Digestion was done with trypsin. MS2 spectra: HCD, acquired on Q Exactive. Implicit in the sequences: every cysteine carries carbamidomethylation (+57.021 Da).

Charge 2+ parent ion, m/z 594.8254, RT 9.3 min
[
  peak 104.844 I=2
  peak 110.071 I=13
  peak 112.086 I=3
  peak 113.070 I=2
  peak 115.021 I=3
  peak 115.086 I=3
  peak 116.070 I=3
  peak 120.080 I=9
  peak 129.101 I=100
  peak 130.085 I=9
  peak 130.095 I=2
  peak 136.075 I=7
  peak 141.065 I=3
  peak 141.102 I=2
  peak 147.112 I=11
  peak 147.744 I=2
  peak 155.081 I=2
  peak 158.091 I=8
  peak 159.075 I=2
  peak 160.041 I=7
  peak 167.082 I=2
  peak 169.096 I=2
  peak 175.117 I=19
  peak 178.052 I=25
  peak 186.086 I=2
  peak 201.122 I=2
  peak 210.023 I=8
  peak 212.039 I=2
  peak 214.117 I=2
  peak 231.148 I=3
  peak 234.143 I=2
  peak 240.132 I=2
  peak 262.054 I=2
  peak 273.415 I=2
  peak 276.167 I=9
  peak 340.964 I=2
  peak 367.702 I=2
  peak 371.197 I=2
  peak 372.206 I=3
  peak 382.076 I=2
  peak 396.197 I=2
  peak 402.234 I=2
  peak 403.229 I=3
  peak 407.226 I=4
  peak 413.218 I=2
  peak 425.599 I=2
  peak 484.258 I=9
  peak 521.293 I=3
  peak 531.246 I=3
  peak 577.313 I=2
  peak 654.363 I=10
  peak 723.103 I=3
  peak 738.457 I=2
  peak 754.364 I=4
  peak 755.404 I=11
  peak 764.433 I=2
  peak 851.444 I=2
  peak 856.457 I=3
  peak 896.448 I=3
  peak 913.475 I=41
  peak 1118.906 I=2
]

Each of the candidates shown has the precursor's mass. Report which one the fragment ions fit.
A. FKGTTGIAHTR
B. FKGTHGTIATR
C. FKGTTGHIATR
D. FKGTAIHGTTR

A, FKGTTGIAHTR. b and y ions matched: 9 for A, 6 for B, 7 for C and 6 for D.

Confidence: 0.99
Fragment matches: 175.117 -> y(1) | 413.218 -> y(3) | 484.258 -> y(4) | 654.363 -> y(6) | 755.404 -> y(7) | 856.457 -> y(8) | 521.293 -> y(10)^2 | 276.167 -> b(2) | 913.475 -> b(9) | 158.091 -> y(1)-NH3 | 396.197 -> y(3)-NH3 | 896.448 -> b(9)-NH3 | 110.071 -> immonium H | 112.086 -> immonium R-NH3 | 120.080 -> immonium F